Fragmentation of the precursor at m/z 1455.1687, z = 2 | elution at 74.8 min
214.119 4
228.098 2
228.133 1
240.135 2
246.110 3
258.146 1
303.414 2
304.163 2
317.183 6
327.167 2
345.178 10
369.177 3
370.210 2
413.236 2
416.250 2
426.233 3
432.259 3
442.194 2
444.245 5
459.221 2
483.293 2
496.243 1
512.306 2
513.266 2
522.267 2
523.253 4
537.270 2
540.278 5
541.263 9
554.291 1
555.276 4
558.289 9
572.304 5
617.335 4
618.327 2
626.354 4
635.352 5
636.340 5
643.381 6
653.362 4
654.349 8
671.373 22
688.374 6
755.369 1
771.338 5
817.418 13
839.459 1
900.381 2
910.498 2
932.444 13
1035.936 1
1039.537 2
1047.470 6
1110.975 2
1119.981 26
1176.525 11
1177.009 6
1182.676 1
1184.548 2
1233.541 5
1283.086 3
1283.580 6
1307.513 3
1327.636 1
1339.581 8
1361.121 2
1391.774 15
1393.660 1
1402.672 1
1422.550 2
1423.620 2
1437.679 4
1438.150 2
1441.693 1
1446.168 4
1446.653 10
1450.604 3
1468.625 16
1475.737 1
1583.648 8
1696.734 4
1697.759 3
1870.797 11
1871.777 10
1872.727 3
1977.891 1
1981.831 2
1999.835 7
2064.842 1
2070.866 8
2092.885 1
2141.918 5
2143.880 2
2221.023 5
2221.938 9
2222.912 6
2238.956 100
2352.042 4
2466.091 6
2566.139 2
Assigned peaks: y2 +ER = 304.163 | y3 +K = 432.259 | y5 +GQ = 617.335 | y6 +A = 688.374 | y7 +E = 817.418 | y8 +D = 932.444 | y9 +D = 1047.470 | y10 +E = 1176.525 | y11 +Y = 1339.581 | y12 +E = 1468.625 | y13 +D = 1583.648 | y14 +L = 1696.734 | y15 +C[Propionamide] = 1870.797 | y16 +E = 1999.835 | y17 +A = 2070.866 | y17^2+ = 1035.936 | y18 +A = 2141.918 | y19 +P = 2238.956 | y19^2+ = 1119.981 | y20 +I = 2352.042 | y21 +N = 2466.091 | y21^2+ = 1233.541 | y22^2+ +V = 1283.086 | y24^2+ +GV = 1361.121 | b3 +STG = 246.110 | b4 +V = 345.178 | b5 +V = 444.245 | b6 +N = 558.289 | b7 +I = 671.373 | b9 +PA = 839.459 | b10 +A = 910.498 | b11 +E = 1039.537 | b14 +C[Propionamide]LD = 1441.693 | b18 = 1977.891 | b19 +D = 2092.885 | b20 +E = 2221.938 | y12-H2O = 1450.604 | y16-H2O = 1981.831 | y19-H2O^2+ = 1110.975 | b3-H2O = 228.098 | b4-H2O = 327.167 | b5-H2O = 426.233 | b6-H2O = 540.278 | b6-NH3 = 541.263 | b7-H2O = 653.362 | b7-NH3 = 654.349 | a4 = 317.183 | a5 = 416.250 | a7 = 643.381 | precursor-H2O^2+ = 1446.168 | precursor-NH3^2+ = 1446.653 | int. VN = 214.119 | int. NI = 228.133 | int. PAA = 240.135 | int. KE = 258.146 | int. PAAE = 369.177 | int. GVVN = 370.210 | y22^2+ M+1 = 1283.580
Matches:
1. STGVVNIPAAEC[Propionamide]LDEYEDDEAGQKER: 99%
Modifications: propionamide on C12 | Calculated monoisotopic mass: 2908.3033 Da | Matched intensity: 77% | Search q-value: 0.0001 | Observed mass: 2908.323 Da | Order not fixed by the main ion series: S1-T2, G22-Q23, E25-R26

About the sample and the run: Derived from Homo sapiens. Recorded for this sample: material: anti-Flag immunoprecipitate from whole-cell lysate; extract: Flag affinity pull-down, SDS-PAGE gel bands. Cleaved with trypsin. These are HCD spectra acquired on Q Exactive HF.